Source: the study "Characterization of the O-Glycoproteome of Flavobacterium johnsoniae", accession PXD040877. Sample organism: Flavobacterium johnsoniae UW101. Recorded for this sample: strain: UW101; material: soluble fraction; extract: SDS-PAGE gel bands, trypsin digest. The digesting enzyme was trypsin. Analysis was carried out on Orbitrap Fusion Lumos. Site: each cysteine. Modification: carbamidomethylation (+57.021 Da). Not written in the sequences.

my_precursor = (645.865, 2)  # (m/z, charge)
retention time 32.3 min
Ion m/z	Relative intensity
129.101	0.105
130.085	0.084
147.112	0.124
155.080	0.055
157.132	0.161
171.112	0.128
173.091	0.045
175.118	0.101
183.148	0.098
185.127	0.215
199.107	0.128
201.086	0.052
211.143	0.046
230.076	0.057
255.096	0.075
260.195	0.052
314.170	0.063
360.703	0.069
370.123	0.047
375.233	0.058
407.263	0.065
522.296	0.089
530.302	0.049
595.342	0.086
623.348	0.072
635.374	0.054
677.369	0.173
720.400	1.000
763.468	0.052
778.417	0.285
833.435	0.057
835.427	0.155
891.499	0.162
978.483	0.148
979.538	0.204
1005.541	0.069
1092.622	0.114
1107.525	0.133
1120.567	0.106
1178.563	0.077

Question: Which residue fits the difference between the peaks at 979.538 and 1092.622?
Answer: The spacing comes out at 113.084. That corresponds to leucine or isoleucine (L/I), residue mass 113.084.

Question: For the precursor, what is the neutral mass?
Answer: 1289.715 Da, the result of (m/z minus 1.00728) times 2.

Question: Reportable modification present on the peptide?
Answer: None to report.

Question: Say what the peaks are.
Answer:
147.112 → y1 +K
260.195 → y2 +L
407.263 → y3 +F
635.374 → y5 +ID
763.468 → y6 +K
979.538 → y8 +SE
1092.622 → y9 +L
595.342 → y10^2+ +P
199.107 → b2 +TP
129.101 → y1-18
130.085 → y1-17
171.112 → a2

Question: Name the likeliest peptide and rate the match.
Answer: TPLSEKIDFLK (0.99)
Apparently also in the isolation window: ATDNLTFNAGLR/2 at m/z 646.83, with b2 173.091, y1 175.118, y5 530.302, y6 677.369, y7 778.417, y8 891.499, y9 1005.541, y10 1120.567